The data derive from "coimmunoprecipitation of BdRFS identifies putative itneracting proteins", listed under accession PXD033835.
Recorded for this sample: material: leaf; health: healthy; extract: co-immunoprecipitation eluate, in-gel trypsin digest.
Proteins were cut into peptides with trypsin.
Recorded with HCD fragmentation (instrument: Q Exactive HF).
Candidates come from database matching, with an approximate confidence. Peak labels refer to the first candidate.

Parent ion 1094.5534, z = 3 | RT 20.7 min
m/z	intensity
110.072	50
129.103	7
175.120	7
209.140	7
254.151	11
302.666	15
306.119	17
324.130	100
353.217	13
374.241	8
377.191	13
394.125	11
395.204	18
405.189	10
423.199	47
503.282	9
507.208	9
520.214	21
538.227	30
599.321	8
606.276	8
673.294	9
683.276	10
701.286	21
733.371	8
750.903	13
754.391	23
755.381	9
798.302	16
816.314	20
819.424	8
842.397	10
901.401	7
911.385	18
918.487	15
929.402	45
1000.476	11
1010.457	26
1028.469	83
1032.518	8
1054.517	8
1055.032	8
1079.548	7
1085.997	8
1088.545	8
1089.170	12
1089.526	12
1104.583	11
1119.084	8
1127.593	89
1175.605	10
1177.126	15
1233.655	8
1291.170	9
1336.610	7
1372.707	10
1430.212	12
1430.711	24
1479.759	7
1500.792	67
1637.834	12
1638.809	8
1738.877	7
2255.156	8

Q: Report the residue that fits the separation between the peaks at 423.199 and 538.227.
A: The spacing comes out at 115.028. That corresponds to aspartate (D), residue mass 115.027.

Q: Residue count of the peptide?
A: A total of 30 residues.

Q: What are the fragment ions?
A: imm(H) (110.072) | y1-H2O (129.103) | internal VPG (254.151) | b3-H2O (306.119) | b3 (324.130) | internal VPGV (353.217) | y3 (374.241) | internal DYD (394.125) | a4 (395.204) | b4-H2O (405.189) | b4 (423.199) | y4 (503.282) | internal DYDL (507.208) | b5-H2O (520.214) | b5 (538.227) | a6 (673.294) | b6-H2O (683.276) | b6 (701.286) | y6 (733.371) | y14++ (750.903) | b7-H2O (798.302) | b7 (816.314) | y15++ (819.424) | a8 (901.401) | b8-H2O (911.385) | y8 (918.487) | b8 (929.402) | a9 (1000.476) | b9-H2O (1010.457) | b9 (1028.469) | prec-H2O+++ (1088.545) | b20++ (1089.526) | y10 (1104.583) | y21-NH3++ (1119.084) | y21++ (1127.593) | y11 (1175.605) | y22++ (1177.126) | y23++ (1233.655) | y24++ (1291.170) | y25++ (1372.707) | y26++ (1430.212) | y26++ 13C (1430.711) | y27++ (1479.759) | y14 (1500.792) | y15 (1637.834) | y16 (1738.877)

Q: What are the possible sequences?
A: EGHVDYDLVPGVVYTHPEVASVGKTEEQVK, probability 99%

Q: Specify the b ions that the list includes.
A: b3, b4, b5, b6, b7, b8, b9 and b20.

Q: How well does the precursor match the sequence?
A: The calculated value is m/z 1094.5490, and the resulting error is +4.0 ppm.

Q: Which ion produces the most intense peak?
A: Ion: b3. m/z: 324.130. Corresponds to the first 3 residues (EGH), charge 1+.

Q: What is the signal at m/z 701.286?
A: The annotation at m/z 701.286 is b6, which stands for the first 6 residues (EGHVDY), charge 1+.